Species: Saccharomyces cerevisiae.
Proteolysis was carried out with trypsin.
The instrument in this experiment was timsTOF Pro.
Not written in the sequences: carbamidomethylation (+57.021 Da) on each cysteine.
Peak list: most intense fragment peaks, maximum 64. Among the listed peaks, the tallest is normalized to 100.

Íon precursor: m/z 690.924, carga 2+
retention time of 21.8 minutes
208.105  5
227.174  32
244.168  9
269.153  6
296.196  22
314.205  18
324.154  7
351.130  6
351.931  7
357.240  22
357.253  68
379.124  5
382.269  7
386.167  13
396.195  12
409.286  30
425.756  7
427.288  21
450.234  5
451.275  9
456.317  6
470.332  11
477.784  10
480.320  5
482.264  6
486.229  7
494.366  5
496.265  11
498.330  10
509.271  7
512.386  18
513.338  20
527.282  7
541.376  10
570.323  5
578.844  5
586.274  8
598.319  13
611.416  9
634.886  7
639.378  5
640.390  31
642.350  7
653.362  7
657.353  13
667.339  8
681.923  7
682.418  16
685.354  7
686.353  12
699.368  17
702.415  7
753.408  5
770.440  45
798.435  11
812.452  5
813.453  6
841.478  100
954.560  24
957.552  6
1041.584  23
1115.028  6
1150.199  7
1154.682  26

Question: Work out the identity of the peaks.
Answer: 227.174 [b2+], 244.168 [y2+], 296.196 [internal-LLS-H2O], 314.205 [internal-LLS], 357.253 [y3+], 386.167 [internal-AEQG], 409.286 [b4-H2O+], 427.288 [b4+], 456.317 [y4+], 477.784 [y9++], 513.338 [y5+], 611.416 [b6+], 681.923 [p-H2O++], 682.418 [p-NH3++], 753.408 [y7-NH3+], 770.440 [y7+], 841.478 [y8+], 954.560 [y9+], 1041.584 [y10+], 1154.682 [y11+]

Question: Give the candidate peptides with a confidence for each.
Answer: LLLSLAEQGVLPK (very high, 99%)

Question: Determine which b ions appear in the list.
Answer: b2, b4 and b6.

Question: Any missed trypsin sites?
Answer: The peptide contains none.

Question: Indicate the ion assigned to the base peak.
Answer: m/z 841.478 corresponds to y8+, i.e. the last 8 residues (AEQGVLPK), charge 1+.